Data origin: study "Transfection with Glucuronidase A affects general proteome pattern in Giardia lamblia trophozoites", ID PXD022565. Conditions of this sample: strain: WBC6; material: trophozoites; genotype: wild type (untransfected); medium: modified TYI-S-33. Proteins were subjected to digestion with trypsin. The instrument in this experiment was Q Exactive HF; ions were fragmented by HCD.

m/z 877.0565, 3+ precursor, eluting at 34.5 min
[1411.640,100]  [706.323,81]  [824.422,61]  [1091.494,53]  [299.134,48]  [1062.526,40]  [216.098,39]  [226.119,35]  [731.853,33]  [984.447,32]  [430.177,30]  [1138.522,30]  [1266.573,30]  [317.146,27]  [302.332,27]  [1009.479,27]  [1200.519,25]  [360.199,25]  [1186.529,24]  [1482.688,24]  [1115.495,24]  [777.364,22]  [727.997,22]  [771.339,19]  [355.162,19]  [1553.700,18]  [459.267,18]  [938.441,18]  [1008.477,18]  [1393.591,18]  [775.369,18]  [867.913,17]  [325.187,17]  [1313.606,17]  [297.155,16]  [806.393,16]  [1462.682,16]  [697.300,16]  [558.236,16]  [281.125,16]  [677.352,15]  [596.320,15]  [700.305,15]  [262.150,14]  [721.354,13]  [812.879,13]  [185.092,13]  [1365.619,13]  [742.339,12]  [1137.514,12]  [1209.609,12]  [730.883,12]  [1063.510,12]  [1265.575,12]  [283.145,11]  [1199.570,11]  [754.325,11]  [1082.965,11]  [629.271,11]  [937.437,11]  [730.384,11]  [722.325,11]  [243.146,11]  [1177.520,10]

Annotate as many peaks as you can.
y13	1411.64
y13++	706.32
y8	824.42
y21++	1091.49
b3-H2O	299.13
b2	216.10
PQ internal	226.12
y9	984.45
b4-H2O	430.18
b3	317.15
b12-H2O	1200.52
y4	360.20
y11	1186.53
y14	1482.69
y10	1115.50
y15++	777.36
y5	459.27
APQ internal	297.16
PSNMQ internal	558.24
y16++	812.88
PS internal	185.09
PSNMQA internal	629.27

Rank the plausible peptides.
{"QSTMPSNMQAAAPQAMC(+57.02)PMHVAGGR": "firm, 98%"}

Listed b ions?
b2 and b3.

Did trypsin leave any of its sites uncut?
None were missed.